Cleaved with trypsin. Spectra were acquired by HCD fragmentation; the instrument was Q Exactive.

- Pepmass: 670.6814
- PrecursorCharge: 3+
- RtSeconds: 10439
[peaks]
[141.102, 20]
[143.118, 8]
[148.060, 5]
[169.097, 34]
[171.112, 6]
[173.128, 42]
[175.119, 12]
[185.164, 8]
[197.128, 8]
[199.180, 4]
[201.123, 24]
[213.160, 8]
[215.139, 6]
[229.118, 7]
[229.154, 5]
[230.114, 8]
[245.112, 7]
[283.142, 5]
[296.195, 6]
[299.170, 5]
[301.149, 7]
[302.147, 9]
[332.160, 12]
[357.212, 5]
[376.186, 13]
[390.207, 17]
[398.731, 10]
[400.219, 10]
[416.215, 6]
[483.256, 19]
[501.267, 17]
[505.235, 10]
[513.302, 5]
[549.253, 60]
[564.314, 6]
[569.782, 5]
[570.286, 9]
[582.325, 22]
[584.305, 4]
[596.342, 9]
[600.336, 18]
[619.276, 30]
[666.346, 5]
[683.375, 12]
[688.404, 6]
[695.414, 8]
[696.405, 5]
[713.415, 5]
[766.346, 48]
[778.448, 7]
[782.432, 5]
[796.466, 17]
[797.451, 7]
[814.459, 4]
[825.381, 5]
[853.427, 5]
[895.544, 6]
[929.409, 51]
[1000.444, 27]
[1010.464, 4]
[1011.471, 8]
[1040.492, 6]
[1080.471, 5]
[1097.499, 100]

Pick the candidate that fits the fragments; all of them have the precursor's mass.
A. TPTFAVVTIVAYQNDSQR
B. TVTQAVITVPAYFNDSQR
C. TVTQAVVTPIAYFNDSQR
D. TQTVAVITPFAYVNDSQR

Final answer: B, TVTQAVITVPAYFNDSQR. Matched b and y fragment ions: 4 for A, 14 for B, 10 for C and 9 for D.

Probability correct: 0.99
Fragment ions: 175.119 -> y1; 390.207 -> y3; 505.235 -> y4; 619.276 -> y5; 766.346 -> y6; 929.409 -> y7; 1000.444 -> y8; 1097.499 -> y9; 549.253 -> y9^2+; 201.123 -> b2; 501.267 -> b5; 600.336 -> b6; 713.415 -> b7; 814.459 -> b8; 1080.471 -> y9-NH3; 483.256 -> b5-H2O; 582.325 -> b6-H2O; 695.414 -> b7-H2O; 173.128 -> a2; 141.102 -> PA-CO internal; 143.118 -> AV-CO internal; 169.097 -> PA internal; 171.112 -> AV internal; 185.164 -> VI-CO internal; 197.128 -> VP internal; 213.160 -> VI internal; 215.139 -> IT internal; 230.114 -> TQ internal; 283.142 -> TQA-H2O internal; 299.170 -> QAV internal; 301.149 -> TQA internal; 332.160 -> PAY internal; 400.219 -> VTQA internal